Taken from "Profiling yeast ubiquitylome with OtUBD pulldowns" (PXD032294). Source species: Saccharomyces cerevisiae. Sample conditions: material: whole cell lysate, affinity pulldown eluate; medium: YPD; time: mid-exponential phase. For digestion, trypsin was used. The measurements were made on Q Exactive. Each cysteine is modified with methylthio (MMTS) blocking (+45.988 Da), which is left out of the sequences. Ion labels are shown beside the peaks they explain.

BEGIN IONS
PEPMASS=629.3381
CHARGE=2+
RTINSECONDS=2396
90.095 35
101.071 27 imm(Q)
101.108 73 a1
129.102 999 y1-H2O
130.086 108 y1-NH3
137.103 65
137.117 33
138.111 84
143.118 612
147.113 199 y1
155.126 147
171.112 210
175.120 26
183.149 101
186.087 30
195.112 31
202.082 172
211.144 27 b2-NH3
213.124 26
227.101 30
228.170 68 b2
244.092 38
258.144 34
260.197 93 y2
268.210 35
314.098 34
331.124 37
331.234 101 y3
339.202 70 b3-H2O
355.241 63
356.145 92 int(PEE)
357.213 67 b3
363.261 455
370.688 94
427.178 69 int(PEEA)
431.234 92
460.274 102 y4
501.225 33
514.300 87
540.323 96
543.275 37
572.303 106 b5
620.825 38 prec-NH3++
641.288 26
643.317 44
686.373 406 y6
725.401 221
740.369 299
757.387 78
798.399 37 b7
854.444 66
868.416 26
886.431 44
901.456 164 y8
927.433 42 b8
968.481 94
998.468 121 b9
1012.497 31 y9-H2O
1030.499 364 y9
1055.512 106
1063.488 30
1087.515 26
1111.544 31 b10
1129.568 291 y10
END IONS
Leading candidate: KVESQPEEALK (99%)
Molecular formula: C54H92N14O20
Share of listed intensity explained: 50%
Backbone bonds with an ion: 8 of 10
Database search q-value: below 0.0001
Residues the ladder does not order: S4-Q5, P6-E7